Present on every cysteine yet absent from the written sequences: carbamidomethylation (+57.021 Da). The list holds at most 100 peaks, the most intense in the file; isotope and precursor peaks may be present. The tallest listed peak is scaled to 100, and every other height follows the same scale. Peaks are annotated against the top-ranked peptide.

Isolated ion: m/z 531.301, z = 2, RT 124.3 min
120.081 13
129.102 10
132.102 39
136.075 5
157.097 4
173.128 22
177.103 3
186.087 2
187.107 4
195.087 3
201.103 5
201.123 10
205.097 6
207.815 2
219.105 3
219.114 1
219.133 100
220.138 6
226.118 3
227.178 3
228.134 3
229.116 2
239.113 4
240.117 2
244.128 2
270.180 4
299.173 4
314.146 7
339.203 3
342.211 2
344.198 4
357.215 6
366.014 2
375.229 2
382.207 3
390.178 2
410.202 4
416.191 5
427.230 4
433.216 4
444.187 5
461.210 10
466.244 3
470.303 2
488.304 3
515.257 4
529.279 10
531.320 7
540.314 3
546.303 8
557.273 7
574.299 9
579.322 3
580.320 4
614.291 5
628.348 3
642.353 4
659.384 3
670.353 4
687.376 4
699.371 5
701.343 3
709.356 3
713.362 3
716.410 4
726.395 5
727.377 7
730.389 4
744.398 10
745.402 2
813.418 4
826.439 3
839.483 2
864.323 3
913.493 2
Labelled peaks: {"219.133": "y2+", "132.102": "y1+", "120.081": "imm. F", "461.210": "b5+", "201.123": "y2-H2O+", "744.398": "b8+", "129.102": "int(GV-CO)", "574.299": "b6+", "546.303": "a6+", "727.377": "b8-NH3+", "314.146": "int(GANA)", "557.273": "b6-NH3+", "205.097": "b2+", "357.215": "y4-H2O+", "220.138": "y2+ isotope", "726.395": "b8-H2O+", "444.187": "b5-NH3+", "433.216": "a5+", "270.180": "int(LGV)", "687.376": "b7+", "187.107": "int(VS)", "716.410": "a8+", "157.097": "int(GV)", "670.353": "b7-NH3+", "299.173": "int(NAI)", "488.304": "y5+", "177.103": "a2+", "226.118": "int(GVS-H2O)", "826.439": "b9-NH3+", "659.384": "a7+", "913.493": "b10-NH3+", "375.229": "y4+", "244.128": "int(GVS)", "186.087": "int(AN)", "745.402": "b8+ isotope", "839.483": "y9-H2O+", "470.303": "y5-H2O+", "390.178": "b4+"}
Sequence: FGANAILGVSL
Posterior probability: 85%
Alternatives: FGANAILGVSI 15%
Mass alone cannot separate the I and L versions.
Modifications: none; Molecular formula: C49H80N12O14; Calculated mass: 1060.5917 Da; Explained intensity: 68%; Bond coverage: 8 of 10; Neutral mass: 1060.587 Da; Cleavage: one end was not made by the enzyme

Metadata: organism=Cricetulus griseus. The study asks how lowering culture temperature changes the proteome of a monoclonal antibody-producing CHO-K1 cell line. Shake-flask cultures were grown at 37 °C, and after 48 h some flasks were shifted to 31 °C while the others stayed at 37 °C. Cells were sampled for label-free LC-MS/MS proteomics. Conditions of this sample: strain: CHO-K1 (monoclonal antibody producing); material: cells; medium: SFM-II; treatment: temperature shift to 31 °C. Peptides were generated by digestion with trypsin. The fragmentation method was HCD, and the measurements were made on Orbitrap Eclipse.